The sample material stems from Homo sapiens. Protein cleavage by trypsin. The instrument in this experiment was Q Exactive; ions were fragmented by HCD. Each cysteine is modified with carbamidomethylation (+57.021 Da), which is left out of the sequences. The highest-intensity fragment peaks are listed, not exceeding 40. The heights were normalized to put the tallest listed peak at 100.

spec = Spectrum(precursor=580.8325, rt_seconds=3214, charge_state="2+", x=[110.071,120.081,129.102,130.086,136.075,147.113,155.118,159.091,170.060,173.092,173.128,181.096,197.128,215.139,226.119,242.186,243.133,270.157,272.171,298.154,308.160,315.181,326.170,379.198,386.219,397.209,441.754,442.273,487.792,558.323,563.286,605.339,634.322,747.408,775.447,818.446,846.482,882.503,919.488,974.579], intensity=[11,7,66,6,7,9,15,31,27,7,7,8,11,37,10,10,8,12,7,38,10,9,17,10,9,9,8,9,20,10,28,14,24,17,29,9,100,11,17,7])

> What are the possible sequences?
WKAGLYGLPR
Confidence: secure, 99%

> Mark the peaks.
| m/z | ion |
|---|---|
| 136.075 | Imm-Y |
| 159.091 | Imm-W |
| 272.171 | y2 |
| 298.154 | b2-NH3 |
| 315.181 | b2 |
| 386.219 | b3 |
| 442.273 | y4 |
| 487.792 | y9²⁺ |
| 605.339 | y5 |
| 775.447 | y7 |
| 846.482 | y8 |
| 974.579 | y9 |
Apparently also in the isolation window: EITALAPSTMK, 2+, precursor 581.31. Ions: y1 147.113, b2 243.133, y3 379.198, y5 563.286, y6 634.322, y7 747.408, y8 818.446, y9 919.488